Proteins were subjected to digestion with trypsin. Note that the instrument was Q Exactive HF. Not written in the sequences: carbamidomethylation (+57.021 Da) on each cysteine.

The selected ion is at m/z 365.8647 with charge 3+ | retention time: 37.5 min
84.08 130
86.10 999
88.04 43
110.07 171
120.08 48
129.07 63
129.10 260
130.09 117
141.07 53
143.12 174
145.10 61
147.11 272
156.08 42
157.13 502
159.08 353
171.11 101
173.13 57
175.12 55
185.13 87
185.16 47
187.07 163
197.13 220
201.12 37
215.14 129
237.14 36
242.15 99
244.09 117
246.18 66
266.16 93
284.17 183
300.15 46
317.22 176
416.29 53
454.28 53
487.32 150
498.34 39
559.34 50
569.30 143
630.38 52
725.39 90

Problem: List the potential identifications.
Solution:
  AIDAGVDAVHK - 0.99

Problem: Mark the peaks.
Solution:
imm(K-NH3) 84.08
imm(L/I) 86.10
imm(D) 88.04
imm(H) 110.07
internal AG 129.07
y1-H2O 129.10
y1-NH3 130.09
internal AV-CO 143.12
y1 147.11
a2 157.13
internal DA-CO 159.08
internal AV 171.11
b2 185.13
internal DA 187.07
internal VH 237.14
internal DAG 244.09
y2-H2O 266.16
y2 284.17
b3 300.15
y4 454.28
y5 569.30
y7 725.39

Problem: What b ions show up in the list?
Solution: b2 and b3.

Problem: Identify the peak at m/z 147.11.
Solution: You are looking at y1 at m/z 147.11, which corresponds to the last residue (K), charge 1+.